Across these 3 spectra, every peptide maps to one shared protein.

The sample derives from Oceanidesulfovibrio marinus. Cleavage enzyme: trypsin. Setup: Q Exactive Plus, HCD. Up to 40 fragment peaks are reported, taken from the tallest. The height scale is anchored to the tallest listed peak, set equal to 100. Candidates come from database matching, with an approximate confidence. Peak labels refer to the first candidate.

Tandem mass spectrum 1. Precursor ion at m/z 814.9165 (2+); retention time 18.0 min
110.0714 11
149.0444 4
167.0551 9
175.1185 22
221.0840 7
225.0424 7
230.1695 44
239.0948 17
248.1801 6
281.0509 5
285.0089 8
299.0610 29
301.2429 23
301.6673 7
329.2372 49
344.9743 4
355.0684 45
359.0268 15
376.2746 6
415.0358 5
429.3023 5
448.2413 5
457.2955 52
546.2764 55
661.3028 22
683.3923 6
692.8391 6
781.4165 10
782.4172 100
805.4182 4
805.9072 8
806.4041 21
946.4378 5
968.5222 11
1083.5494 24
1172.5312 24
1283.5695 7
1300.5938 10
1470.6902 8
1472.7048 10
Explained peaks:
175.1185  y1
546.2764  y4
661.3028  y5
946.4378  y8
1172.5312  y10
1300.5938  y11
329.2372  b1
457.2955  b2
683.3923  b4
968.5222  b7
1083.5494  b8
1283.5695  y11-17
301.2429  a1
429.3023  a2
805.9072  p-18(2+)
806.4041  p-17(2+)
110.0714  H immonium
230.1695  intact tag
Peptide: [+229.1629]-VQPEVADDYHAR
P(correct): 0.99

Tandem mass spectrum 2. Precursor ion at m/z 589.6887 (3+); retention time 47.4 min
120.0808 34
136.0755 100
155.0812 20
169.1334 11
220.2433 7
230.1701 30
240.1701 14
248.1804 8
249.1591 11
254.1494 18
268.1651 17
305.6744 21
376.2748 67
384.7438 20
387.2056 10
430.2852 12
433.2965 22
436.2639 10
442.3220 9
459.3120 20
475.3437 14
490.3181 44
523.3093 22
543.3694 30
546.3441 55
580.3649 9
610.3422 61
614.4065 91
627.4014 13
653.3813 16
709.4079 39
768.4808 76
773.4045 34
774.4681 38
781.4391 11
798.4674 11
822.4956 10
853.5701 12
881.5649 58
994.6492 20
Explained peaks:
376.2748  y1
523.3093  y2
610.3422  y3
305.6744  y3(2+)
773.4045  y4
387.2056  y4(2+)
430.2852  b2
543.3694  b3
614.4065  b4
768.4808  b6
881.5649  b7
994.6492  b8
459.3120  y2-64
546.3441  y3-64
709.4079  y4-64
822.4956  y5-64
853.5701  a7
155.0812  PG internal
268.1651  PGL internal
136.0755  Y immonium
230.1701  intact tag
Peptide: [+229.1629]-TVLAPGLLYSM[+15.9949]K[+229.1629]
P(correct): 0.99

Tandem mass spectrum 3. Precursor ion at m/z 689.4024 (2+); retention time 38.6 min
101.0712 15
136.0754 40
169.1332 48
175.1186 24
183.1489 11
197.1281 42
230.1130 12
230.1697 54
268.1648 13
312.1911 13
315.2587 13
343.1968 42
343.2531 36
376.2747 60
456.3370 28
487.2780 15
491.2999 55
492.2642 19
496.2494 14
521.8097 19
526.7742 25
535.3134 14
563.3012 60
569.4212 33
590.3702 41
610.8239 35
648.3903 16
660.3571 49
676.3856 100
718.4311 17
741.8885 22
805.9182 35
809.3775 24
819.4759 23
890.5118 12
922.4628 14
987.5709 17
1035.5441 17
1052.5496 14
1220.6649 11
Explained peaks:
175.1186  y1
496.2494  y4
809.3775  y7
922.4628  y8
1035.5441  y9
343.2531  b1
456.3370  b2
569.4212  b3
315.2587  a1
136.0754  Y immonium
230.1697  intact tag
Peptide: [+229.1629]-LIIPSEASYR
P(correct): 0.99

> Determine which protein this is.
Phenylalanine--tRNA ligase beta subunit (pheT, A0ABX6NKZ4).

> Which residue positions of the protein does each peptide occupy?
LIIPSEASYR (356-365), TVLAPGLLYSMK (557-568), VQPEVADDYHAR (678-689).

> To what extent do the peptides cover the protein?
In residues: 34 of 810, or 4%.